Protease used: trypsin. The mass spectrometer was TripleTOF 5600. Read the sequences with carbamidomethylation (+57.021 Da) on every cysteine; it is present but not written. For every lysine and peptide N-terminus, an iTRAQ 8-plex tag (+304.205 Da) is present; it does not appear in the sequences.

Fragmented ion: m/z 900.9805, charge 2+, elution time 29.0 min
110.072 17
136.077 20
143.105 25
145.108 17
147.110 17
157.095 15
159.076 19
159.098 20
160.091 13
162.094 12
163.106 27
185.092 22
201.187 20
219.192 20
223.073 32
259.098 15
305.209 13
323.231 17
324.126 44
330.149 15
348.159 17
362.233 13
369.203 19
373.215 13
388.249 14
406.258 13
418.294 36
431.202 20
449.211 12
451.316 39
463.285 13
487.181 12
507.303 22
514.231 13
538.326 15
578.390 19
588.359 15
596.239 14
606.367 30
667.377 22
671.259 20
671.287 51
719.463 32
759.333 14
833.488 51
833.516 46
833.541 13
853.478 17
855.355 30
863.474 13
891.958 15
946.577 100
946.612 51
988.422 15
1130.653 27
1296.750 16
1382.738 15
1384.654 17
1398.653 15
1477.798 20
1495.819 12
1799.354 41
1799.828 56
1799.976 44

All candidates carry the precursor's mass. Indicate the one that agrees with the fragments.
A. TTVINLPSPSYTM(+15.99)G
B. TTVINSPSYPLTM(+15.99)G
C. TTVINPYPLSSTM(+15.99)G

The answer is A, TTVINLPSPSYTM(+15.99)G. b and y ions matched to peaks: 13 for A, 8 for B and 8 for C.

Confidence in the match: 99%
Assignments: 136.08 imm Y, 159.08 y2-CH4SO, 223.07 y2, 305.21 tag ion, 324.13 y3, 406.26 b1, 487.18 y4, 507.30 b2, 578.39 a3, 588.36 b3-H2O, 606.37 b3, 671.26 y6, 719.46 b4, 833.52 b5, 855.36 y8, 891.96 p-H2O 2+, 946.58 b6, 1130.65 b8, 1296.75 b10-H2O, 1477.80 b11